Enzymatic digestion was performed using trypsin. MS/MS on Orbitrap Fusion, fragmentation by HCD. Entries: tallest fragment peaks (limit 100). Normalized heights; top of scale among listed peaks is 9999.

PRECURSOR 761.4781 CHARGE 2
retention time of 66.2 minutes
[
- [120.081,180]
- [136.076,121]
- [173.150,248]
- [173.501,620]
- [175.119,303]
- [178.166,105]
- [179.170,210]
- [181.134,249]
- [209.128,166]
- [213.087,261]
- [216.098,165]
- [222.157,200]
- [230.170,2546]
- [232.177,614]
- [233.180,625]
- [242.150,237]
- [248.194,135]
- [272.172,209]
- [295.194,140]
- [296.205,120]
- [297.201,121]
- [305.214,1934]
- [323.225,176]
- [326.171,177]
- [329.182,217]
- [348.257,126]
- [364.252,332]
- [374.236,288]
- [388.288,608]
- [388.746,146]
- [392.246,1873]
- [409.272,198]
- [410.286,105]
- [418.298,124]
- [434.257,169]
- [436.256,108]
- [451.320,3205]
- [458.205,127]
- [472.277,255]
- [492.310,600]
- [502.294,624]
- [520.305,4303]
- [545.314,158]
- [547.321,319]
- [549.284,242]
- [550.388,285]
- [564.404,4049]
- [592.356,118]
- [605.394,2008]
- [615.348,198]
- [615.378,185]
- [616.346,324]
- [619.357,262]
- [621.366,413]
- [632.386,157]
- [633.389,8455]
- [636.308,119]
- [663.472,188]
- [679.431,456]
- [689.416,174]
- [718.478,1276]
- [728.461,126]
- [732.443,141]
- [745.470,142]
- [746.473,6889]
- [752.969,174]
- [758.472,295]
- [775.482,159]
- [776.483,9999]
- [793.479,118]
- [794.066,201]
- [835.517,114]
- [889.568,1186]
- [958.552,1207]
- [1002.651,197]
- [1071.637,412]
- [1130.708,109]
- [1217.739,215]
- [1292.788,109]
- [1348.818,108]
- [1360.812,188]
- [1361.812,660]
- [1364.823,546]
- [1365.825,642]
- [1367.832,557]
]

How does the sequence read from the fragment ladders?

For the precursor at m/z 761.4781 in charge state 2+, the neutral mass is 1520.942 Da.

For the y series, read from the C-terminus and start from water plus a proton (19.018):
y1 451.320: +432.302 = K(+304.21)
y2 564.404: +113.084 = L/I
y3 679.431: +115.027 = D
y4 776.483: +97.052 = P
y5 889.568: +113.085 = L/I
y6 1002.651: +113.083 = L/I
y7 1130.708: +128.057 = Q
From the end of the y ladder to the whole peptide (MH+): 391.24 = S with the terminal +304.21

From the N-terminus, the b series, with one proton (1.007) as its origin:
b1 392.246: +391.239 = S with the terminal +304.21
b2 520.305: +128.059 = Q
b3 633.389: +113.084 = L/I
b4 746.473: +113.084 = L/I
b6 958.552: +212.079 = perhaps D + P (order unknown)
b7 1071.637: +113.085 = L/I
Difference between MH+ less water and the last b ion: 432.30 = K(+304.21)

The matched peptide is (+304.21)-SQLIPDLK(+304.21), calculated mass 1520.942 Da. Caveat: nothing in these steps tells L from I.

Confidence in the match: firm
What each peak is: 776.483 is y4, 633.389 is b3, 746.473 is b4, 520.305 is b2, 564.404 is y2, 451.320 is y1, 605.394 is a3, 305.214 is intact tag, 392.246 is b1, 718.478 is a4, 958.552 is b6, 889.568 is y5, 502.294 is b2-H2O, 492.310 is a2, 679.431 is y3, 1071.637 is b7, 364.252 is a1, 758.472 is y4-H2O, 213.087 is internal-PD, 242.150 is internal-QL, 1002.651 is y6, 615.378 is b3-H2O, 326.171 is internal-IPD, 752.969 is parent-NH3++, 388.746 is y4++, 728.461 is b4-H2O, 1130.708 is y7